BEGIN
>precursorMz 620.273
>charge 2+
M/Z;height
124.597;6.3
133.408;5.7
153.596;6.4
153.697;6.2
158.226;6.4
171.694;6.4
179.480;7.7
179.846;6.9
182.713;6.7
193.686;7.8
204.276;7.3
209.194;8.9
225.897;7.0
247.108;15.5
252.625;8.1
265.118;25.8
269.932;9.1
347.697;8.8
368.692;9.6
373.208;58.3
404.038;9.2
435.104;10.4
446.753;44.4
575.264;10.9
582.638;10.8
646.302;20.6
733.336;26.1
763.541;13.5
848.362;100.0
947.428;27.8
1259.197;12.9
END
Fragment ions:
mz,ion
265.118,a2+
373.208,y3+
575.264,y5+
646.302,y6+
733.336,y7+
848.362,y8+
947.428,y9+
Proposed sequence: EYVDSASDPEK
Confidence: 99%
Mods: none; Monoisotopic mass: 1238.5303 Da; Cleavages seen: 6 of 10; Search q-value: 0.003

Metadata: Organism(s): Arabidopsis thaliana. The sample: strain: Col-0; extract: anti-YFP co-immunoprecipitate. The protease used was trypsin. The instrument was Q Exactive. Fragments with a clear isotope pattern were recalculated as singly charged ions.